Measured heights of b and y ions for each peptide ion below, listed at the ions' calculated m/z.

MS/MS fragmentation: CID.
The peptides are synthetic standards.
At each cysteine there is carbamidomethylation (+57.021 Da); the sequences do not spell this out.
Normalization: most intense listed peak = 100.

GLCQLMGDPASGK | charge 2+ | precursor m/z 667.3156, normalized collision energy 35
204.134; 3.47 <y2+> / 291.166; 10.38 <y3+> / 316.156; 0.78 <y7++> / 331.143; 10.35 <b3+> / 362.203; 1.57 <y4+> /
438.218; 0.31 <y9++> / 459.202; 57.67 <b4+> / 459.256; 57.67 <y5+> / 502.247; 2.96 <y10++> / 572.286; 39.65 <b5+> /
574.283; 30.22 <y6+> / 582.263; 68.55 <y11++> / 631.305; 100.00 <y7+> / 638.805; 49.56 <y12++> / 703.327; 47.22 <b6+> /
760.348; 17.02 <b7+> / 762.345; 86.96 <y8+> / 875.375; 61.33 <b8+> / 875.429; 61.33 <y9+> / 972.428; 0.73 <b9+> /
1003.488; 19.07 <y10+> / 1043.465; 19.78 <b10+> / 1130.497; 12.51 <b11+> / 1163.518; 3.27 <y11+> / 1187.518; 4.25 <b12+>

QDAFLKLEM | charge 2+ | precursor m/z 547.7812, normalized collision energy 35
244.093; 11.42 <b2+> / 279.101; 7.38 <y2+> / 315.130; 11.05 <b3+> / 317.186; 0.05 <y5++> / 352.192; 0.58 <b6++> /
390.720; 5.30 <y6++> / 392.185; 10.36 <y3+> / 426.238; 2.38 <y7++> / 462.198; 9.74 <b4+> / 473.256; 31.76 <b8++> /
520.280; 100.00 <y4+> / 575.282; 9.27 <b5+> / 633.364; 46.48 <y5+> / 703.377; 5.86 <b6+> / 780.432; 19.96 <y6+> /
816.461; 9.04 <b7+> / 851.470; 21.81 <y7+> / 945.504; 24.06 <b8+> / 966.496; 2.61 <y8+>

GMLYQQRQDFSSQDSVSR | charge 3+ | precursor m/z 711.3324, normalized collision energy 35
262.151; 7.31 <y2+> / 282.143; 1.01 <y5++> / 302.153; 13.22 <b3+> / 346.172; 4.18 <y6++> / 361.219; 3.96 <y3+> /
433.204; 5.65 <y8++> / 439.221; 10.49 <b7++> / 448.251; 25.61 <y4+> / 465.217; 11.34 <b4+> / 503.250; 8.69 <b8++> /
506.738; 9.99 <y9++> / 560.764; 26.83 <b9++> / 563.278; 48.90 <y5+> / 564.252; 18.14 <y10++> / 593.275; 15.42 <b5+> /
628.281; 14.56 <y11++> / 634.298; 42.16 <b10++> / 677.814; 40.70 <b11++> / 691.337; 32.59 <y6+> / 706.332; 3.98 <y12++> /
770.361; 46.73 <y13++> / 778.369; 48.54 <y7+> / 785.359; 9.11 <b13++> / 834.390; 71.39 <y14++> / 842.873; 18.60 <b14++> /
865.401; 61.04 <y8+> / 877.435; 8.72 <b7+> / 886.389; 5.78 <b15++> / 915.922; 100.00 <y15++> / 935.923; 11.83 <b16++> /
972.464; 50.78 <y16++> / 979.439; 10.68 <b17++> / 1005.493; 7.67 <b8+> / 1012.469; 21.41 <y9+> / 1120.520; 6.74 <b9+> /
1127.496; 9.79 <y10+> / 1255.555; 3.81 <y11+> / 1267.589; 6.58 <b10+> / 1354.621; 2.02 <b11+>

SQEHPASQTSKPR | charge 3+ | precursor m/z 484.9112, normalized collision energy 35
175.119; 5.80 <y1+> / 216.098; 26.93 <b2+> / 244.153; 4.79 <y4++> / 272.172; 18.76 <y2+> / 290.130; 1.46 <b5++> /
294.677; 9.54 <y5++> / 325.648; 1.45 <b6++> / 345.140; 12.81 <b3+> / 369.164; 5.40 <b7++> / 400.267; 12.92 <y3+> /
402.222; 15.27 <y7++> / 433.194; 7.67 <b8++> / 437.741; 11.16 <y8++> / 482.199; 0.20 <b4+> / 483.717; 0.20 <b9++> /
486.267; 1.32 <y9++> / 487.299; 1.39 <y4+> / 527.233; 4.81 <b10++> / 554.797; 44.14 <y10++> / 579.252; 5.07 <b5+> /
588.346; 38.82 <y5+> / 591.281; 3.41 <b11++> / 619.318; 100.00 <y11++> / 639.807; 4.82 <b12++> / 650.289; 12.47 <b6+> /
683.347; 2.77 <y12++> / 716.405; 3.18 <y6+> / 737.321; 4.06 <b7+> / 803.437; 10.63 <y7+> / 865.380; 5.12 <b8+> /
874.474; 6.19 <y8+> / 966.428; 1.20 <b9+> / 971.527; 10.06 <y9+> / 1053.460; 1.92 <b10+> / 1181.555; 0.05 <b11+>